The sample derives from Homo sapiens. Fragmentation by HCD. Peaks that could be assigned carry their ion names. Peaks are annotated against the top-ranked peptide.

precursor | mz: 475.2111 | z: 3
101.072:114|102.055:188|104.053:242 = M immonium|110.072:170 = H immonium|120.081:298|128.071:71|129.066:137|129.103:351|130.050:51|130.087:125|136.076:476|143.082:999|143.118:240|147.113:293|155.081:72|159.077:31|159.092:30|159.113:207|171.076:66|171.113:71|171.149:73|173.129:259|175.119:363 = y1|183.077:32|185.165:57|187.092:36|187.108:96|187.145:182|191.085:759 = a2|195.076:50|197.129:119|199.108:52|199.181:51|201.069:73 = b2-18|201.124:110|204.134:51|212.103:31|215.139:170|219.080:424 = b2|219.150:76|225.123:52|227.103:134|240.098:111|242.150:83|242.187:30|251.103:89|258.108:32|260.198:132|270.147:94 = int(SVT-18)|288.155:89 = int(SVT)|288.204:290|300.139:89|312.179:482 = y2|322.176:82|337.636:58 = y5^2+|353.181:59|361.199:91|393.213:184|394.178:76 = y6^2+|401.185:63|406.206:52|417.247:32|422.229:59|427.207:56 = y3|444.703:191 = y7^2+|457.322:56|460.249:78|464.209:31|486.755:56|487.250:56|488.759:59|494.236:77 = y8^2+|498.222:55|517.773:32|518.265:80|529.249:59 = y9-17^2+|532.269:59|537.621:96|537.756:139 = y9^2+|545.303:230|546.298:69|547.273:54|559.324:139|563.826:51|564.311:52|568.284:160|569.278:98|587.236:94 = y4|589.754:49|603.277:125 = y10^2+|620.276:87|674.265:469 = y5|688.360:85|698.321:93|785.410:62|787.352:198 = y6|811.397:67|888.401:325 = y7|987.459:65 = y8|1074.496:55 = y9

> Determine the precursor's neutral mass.
The value is 1422.611 Da, the product of (m/z − 1.00728) and 3.

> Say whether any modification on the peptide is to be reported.
Yes, this peptide has carbamidomethylation on C9.

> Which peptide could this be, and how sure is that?
* SMMSVTLSC(cam)DHR: 99%

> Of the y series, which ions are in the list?
y1, y2, y3, y4, y5, y6, y7, y8, y9 and y10.

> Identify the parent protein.
Dihydrolipoyllysine-residue acetyltransferase component of pyruvate dehydrogenase complex, mitochondrial (DLAT, P10515), residues 610 to 621.